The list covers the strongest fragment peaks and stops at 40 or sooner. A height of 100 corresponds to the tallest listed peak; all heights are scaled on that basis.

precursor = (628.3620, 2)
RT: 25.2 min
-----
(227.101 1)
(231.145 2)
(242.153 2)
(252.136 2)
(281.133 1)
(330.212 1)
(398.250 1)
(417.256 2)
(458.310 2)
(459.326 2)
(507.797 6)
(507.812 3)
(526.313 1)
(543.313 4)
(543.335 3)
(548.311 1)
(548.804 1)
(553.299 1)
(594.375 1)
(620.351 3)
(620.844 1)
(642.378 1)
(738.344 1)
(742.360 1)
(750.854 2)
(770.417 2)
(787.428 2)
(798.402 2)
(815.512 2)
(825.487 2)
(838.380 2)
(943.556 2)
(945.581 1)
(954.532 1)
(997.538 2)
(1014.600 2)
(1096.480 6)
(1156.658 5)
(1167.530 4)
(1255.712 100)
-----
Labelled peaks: {"b3": 242.153, "b4": 398.250, "y4": 458.310, "y9^2": 507.797, "y10-H2O^2": 548.311, "y10-NH3^2": 548.804, "y7-NH3": 770.417, "y7": 787.428, "b8": 798.402, "y9-NH3": 997.538, "precursor": 1255.712}
Proposed peptide: AAVRAEAEALVR
Posterior probability: 0.90
Modified residues: none
Monoisotopic mass: 1254.7044 Da
Precursor mass error: +4.0 ppm
Matched intensity: 66%
Bond coverage: 4 of 11
Protein: Bifunctional protein PutA (putA, A0A0H3C5Q1)
Protein positions: 34-45
Species: Caulobacter vibrioides
Neutral mass: 1254.709 Da
Order taken from the database: A1-V3, E6-E8, A9-R12

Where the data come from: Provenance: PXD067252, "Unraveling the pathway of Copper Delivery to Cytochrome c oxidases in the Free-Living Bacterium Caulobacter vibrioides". The sample is from Caulobacter vibrioides NA1000. The study examines how Caulobacter vibrioides delivers copper to its aa3-type and cbb3-type cytochrome c oxidases, including the roles of the FixI ATPase, the PccA chaperone, CtaG and the outer membrane receptor TccA. Label-free proteomics compared whole-cell proteomes of wild type and Cu-trafficking or oxidase mutants, and of cells grown aerobically or microaerobically in PYE medium. The sample: strain: NA1000; material: whole cells. Proteolytic enzyme: trypsin. Spectrometer: timsTOF Pro.